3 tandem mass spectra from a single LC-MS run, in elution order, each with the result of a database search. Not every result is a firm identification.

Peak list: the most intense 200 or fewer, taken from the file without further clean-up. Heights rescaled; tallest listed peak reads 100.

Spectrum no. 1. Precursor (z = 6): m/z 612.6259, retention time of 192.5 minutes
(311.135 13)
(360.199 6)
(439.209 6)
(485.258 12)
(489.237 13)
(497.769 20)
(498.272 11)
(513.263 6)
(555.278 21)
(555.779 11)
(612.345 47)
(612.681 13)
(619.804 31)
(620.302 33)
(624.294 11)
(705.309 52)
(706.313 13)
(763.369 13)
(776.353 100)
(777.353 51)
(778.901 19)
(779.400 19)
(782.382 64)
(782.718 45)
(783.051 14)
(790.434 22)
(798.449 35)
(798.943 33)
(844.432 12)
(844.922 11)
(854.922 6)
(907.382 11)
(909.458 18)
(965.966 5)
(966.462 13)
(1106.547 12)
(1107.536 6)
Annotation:
439.209	b4
624.294	b6
778.901	y15(2+)
779.400	y15(2+) isotope
844.432	y16(2+)
965.966	y18(2+)
966.462	y18(2+) isotope
Top candidate: HGMLGQQSETDQAATAINEMSATVHHIAQHAGATR with an M+1 precursor - weak; alternatively HGMIGQQSETDQAATAINEMSATVHHIAQHAGATR with an M+1 precursor - very weak
I/L variants: identical fragment masses.

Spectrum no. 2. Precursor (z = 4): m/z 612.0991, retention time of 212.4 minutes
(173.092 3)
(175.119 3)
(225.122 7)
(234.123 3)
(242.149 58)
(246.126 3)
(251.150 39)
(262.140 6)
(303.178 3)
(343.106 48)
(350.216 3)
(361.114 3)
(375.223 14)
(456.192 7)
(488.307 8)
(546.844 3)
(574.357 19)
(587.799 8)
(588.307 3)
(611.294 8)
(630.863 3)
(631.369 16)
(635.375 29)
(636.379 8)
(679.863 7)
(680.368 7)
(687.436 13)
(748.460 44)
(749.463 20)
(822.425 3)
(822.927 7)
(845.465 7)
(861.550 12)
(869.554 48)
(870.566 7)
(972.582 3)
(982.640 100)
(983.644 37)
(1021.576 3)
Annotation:
242.149	internal ALG
251.150	b2
350.216	b3
375.223	y3
574.357	y5
587.799	b10(2+)
679.863	b12(2+)
680.368	b12(2+) isotope
687.436	y6
822.425	b15(2+)
822.927	b15(2+) isotope
972.582	y9
Top candidate: LHVEAPYHLNLALGDLLAKVEK with an M+2 precursor - strong
Elemental formula: C113H183N29O31

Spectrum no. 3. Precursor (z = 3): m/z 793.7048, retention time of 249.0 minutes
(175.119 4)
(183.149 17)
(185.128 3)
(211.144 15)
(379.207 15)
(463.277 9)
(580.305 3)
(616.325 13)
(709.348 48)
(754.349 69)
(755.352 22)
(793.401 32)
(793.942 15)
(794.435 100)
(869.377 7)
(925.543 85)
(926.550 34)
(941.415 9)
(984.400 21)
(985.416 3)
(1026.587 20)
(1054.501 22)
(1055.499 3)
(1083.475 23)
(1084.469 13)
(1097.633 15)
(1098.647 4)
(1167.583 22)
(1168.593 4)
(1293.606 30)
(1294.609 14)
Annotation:
175.119	y1
379.207	y3
754.349	y6
755.352	y6 isotope
869.377	y7
984.400	y8
1083.475	y9
1084.469	y9 isotope
1293.606	y11
1294.609	y11 isotope
Top candidate: GVVSTTDFFMPIVDDPYDFGR with an M+1 precursor - strong
Elemental formula: C109H156N24O34S

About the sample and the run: The sample was sourced from Pseudomonas putida KT2440. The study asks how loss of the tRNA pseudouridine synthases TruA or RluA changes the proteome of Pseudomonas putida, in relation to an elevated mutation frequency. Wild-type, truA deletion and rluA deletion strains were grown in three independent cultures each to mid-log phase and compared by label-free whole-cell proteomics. Recorded for this sample: strain: PaW85 (KT2440 isogenic); material: whole cells; genotype: rluA deletion; medium: M9 glucose + casamino acids; time: mid-log phase. Digestion: trypsin. MS instrument: LTQ Orbitrap XL.